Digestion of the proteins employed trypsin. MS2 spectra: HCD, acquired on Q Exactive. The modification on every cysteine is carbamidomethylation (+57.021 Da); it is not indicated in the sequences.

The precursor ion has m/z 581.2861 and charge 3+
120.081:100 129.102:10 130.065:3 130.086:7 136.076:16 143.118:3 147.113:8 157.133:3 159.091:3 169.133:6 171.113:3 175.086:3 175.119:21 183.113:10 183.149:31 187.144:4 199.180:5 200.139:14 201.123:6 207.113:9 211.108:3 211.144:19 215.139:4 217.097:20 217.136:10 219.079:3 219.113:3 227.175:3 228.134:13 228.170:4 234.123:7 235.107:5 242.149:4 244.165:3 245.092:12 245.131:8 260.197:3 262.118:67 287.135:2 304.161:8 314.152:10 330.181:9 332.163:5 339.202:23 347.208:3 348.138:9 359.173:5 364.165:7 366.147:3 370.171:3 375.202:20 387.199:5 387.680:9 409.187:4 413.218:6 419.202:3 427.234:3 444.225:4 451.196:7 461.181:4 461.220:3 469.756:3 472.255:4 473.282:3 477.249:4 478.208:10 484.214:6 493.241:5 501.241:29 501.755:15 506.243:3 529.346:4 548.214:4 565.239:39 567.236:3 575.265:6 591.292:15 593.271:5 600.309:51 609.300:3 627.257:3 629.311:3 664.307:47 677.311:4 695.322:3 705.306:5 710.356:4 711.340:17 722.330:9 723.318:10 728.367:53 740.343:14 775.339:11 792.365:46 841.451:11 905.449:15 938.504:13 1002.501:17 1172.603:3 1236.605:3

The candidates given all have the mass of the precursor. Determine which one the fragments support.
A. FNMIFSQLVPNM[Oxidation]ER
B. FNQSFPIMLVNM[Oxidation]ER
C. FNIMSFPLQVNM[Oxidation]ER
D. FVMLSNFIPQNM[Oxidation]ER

C
Matched b and y ions stand at 10 for A, 6 for B, 15 for C and 4 for D.

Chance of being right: 99%
Assigned peaks: 120.081 (imm(F)), 175.119 (y1), 183.149 (int PL-CO), 200.139 (int NI-CO), 207.113 (int SF-CO), 211.144 (int PL), 217.097 (y3-H2O(2+)), 217.136 (int IM-CO), 219.079 (int MS), 228.134 (int NI), 234.123 (a2), 235.107 (int SF), 242.149 (int LQ), 245.092 (b2-NH3), 245.131 (int IM), 262.118 (b2), 287.135 (y2-NH3), 304.161 (y2), 314.152 (int IMS-H2O), 332.163 (int IMS), 339.202 (int PLQ), 347.208 (a3), 348.138 (int MSF-H2O), 359.173 (int NIM), 366.147 (int MSF), 375.202 (b3), 387.199 (y3-CH4SO), 387.680 (y6-H2O(2+)), 444.225 (y7-H2O(2+)), 451.196 (y3), 469.756 (y8-CH4SO(2+)), 493.241 (y8-NH3(2+)), 501.241 (y4-CH4SO), 501.755 (y8(2+)), 506.243 (b4), 548.214 (y4-NH3), 565.239 (y4), 575.265 (b5-H2O), 593.271 (b5), 600.309 (y5-CH4SO), 664.307 (y5), 722.330 (b6-H2O), 723.318 (b6-NH3), 728.367 (y6-CH4SO), 740.343 (b6), 775.339 (y6-NH3), 792.365 (y6), 841.451 (y7-CH4SO), 905.449 (y7), 938.504 (y8-CH4SO), 1002.501 (y8), 1172.603 (y10-CH4SO), 1236.605 (y10)